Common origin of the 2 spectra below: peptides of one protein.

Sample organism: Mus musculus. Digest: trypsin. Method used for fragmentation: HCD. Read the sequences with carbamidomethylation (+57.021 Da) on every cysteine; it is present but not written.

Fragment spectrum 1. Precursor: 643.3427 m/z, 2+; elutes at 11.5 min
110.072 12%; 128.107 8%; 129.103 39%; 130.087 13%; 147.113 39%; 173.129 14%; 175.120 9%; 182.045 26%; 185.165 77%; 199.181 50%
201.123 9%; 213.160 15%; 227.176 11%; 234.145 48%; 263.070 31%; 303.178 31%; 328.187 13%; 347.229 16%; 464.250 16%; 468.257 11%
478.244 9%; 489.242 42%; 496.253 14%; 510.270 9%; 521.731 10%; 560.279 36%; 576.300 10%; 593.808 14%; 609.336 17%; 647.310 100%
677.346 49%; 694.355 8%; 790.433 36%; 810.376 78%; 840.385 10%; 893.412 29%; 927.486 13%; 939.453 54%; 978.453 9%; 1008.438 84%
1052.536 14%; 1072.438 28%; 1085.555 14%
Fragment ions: imm. H (110.072), y1-H2O (129.103), y1-NH3 (130.087), y1 (147.113), a2 (173.129), b2 (201.123), y2 (234.145), y3 (347.229), y8^2 (464.250), a5 (468.257), b5-H2O (478.244), b5 (496.253), y5 (576.300), y11^2 (593.808), b6 (609.336), y6 (677.346), y7 (790.433), y8 (927.486), b9 (939.453), b10 (1052.536), y10 (1085.555)
Possible identities: {"VTGTHLTNDISK": "very strong"}

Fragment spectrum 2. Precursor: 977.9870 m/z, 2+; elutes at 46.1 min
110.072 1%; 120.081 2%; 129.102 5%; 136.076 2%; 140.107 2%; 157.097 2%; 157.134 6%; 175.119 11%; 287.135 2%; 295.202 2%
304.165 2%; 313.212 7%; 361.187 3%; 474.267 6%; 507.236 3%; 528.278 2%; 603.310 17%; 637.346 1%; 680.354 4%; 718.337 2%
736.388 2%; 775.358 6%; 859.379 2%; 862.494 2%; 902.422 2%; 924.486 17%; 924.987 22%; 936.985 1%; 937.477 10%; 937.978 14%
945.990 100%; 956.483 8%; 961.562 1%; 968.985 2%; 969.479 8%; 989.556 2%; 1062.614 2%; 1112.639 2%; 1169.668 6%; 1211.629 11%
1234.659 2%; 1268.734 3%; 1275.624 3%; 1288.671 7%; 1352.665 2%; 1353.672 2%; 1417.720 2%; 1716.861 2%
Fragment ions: imm. F (120.081), a1 (129.102), imm. Y (136.076), b1 (157.097), y1 (175.119), y2-NH3 (287.135), b2 (304.165), b3 (361.187), y4 (474.267), y5 (603.310), b5 (680.354), y6 (718.337), y8-CH4SO (902.422), prec-CH4SO^2 (945.990), a8 (961.562), prec-H2O^2 (968.985), prec-NH3^2 (969.479), b8 (989.556), y11-CH4SO (1211.629), y11 (1275.624), b11-CH4SO (1288.671), b11 (1352.665), b11 isotope (1353.672), b15-CH4SO (1716.861)
Possible identities: {"[+43.0058]-LFGYRPLVTM[+15.9949]DEAVER": "strong"}

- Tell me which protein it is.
  Sterol-4-alpha-carboxylate 3-dehydrogenase, decarboxylating (Nsdhl, Q9R1J0).

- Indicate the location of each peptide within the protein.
  VTGTHLTNDISK (14-25), LFGYRPLVTMDEAVER (335-350).

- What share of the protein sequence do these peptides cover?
  They account for 28 of the protein's 362 residues (8%).